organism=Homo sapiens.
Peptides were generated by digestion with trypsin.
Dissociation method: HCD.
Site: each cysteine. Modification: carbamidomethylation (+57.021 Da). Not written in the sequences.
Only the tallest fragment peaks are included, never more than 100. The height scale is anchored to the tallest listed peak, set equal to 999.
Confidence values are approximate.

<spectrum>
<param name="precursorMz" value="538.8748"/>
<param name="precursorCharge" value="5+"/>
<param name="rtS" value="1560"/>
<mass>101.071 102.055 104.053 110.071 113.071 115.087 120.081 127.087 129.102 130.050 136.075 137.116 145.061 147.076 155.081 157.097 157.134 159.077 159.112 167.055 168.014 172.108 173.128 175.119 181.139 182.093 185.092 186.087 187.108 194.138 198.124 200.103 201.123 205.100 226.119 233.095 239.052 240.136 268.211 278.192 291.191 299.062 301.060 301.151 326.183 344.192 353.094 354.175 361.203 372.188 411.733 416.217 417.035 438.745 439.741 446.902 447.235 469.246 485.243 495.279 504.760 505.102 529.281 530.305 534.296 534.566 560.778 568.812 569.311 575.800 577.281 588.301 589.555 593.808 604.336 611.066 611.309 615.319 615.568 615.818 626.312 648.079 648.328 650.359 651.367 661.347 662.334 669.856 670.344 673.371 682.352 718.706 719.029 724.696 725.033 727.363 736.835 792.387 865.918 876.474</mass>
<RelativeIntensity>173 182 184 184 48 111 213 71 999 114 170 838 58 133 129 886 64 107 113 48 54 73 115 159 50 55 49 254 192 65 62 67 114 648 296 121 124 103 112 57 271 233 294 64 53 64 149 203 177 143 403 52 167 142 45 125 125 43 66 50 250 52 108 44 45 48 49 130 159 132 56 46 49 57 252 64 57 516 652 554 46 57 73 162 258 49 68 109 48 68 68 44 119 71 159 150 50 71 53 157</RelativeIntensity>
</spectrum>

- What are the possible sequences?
  1. TMSAKEKGKFEDMAKADKARYER [0.99]

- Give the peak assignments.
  {"E immonium": 102.055, "M immonium": 104.053, "F immonium": 120.081, "Y immonium": 136.075, "y1": 175.119, "a2": 205.100, "b2": 233.095, "y6^2+": 411.733, "int(SAKE)": 416.217, "y11^3+": 446.902, "y11^3+ 13C": 447.235, "y7^2+": 469.246, "y12^3+": 485.243, "y8^2+": 504.760, "y9^2+": 568.812, "y9^2+ 13C": 569.311, "y14^3+": 577.281, "y10^2+": 604.336, "y11^2+": 669.856, "y18^3+": 724.696, "y18^3+ 13C": 725.033, "y12^2+": 727.363}